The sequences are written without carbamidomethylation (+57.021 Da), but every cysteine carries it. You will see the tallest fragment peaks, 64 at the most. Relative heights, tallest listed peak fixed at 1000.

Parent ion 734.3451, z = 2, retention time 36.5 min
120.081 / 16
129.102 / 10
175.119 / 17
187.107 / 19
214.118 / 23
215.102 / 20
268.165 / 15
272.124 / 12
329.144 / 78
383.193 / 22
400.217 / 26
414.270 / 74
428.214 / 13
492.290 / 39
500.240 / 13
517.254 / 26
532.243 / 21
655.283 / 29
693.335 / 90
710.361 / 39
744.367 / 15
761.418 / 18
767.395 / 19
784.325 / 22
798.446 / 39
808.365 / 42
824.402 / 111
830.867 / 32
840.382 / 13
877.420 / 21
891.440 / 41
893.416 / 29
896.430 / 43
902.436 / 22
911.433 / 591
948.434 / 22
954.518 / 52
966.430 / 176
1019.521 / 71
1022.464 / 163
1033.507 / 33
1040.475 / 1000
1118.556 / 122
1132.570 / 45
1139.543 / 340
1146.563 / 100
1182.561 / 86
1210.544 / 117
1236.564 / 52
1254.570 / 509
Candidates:
1. GGVDVESNW[+31.9898]GFLR	very likely
Modified residues: dioxidation on W9
Formula: C64H94N18O22
Theoretical neutral mass: 1466.6790 Da
Intensity explained: 70%
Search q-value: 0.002
From protein: ATP citrate synthase (PPAR00522_LOCUS18302, A0A6U0YAY1)
Location: 136-148
Neutral mass: 1466.676 Da
Order not fixed by the main ion series: G1-V3, G10-L12
Matched peaks: 120.08 = imm(F); 175.12 = y1; 187.11 = internal VD-CO; 214.12 = b3; 215.10 = internal VD; 272.12 = internal GVD; 329.14 = b4; 400.22 = a5; 428.21 = b5; 492.29 = y4; 693.34 = y5-NH3; 710.36 = y5; 824.40 = y6; 893.42 = y7-H2O; 911.43 = y7; 1022.46 = y8-H2O; 1040.48 = y8; 1139.54 = y9; 1236.56 = y10-H2O; 1254.57 = y10

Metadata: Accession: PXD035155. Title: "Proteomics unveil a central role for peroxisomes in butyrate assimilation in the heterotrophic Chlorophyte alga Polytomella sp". Derived from Polytomella sp. SAG 198.80. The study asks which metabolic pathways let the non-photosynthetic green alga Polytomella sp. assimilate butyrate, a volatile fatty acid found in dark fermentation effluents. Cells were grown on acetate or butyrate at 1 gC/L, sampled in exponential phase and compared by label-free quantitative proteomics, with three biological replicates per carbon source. Conditions of this sample: strain: SAG 198.80; material: cells; medium: HBP medium with butyrate (1 gC/L); time: exponential growth phase. The digestion used trypsin. The measurements were made on Q Exactive HF.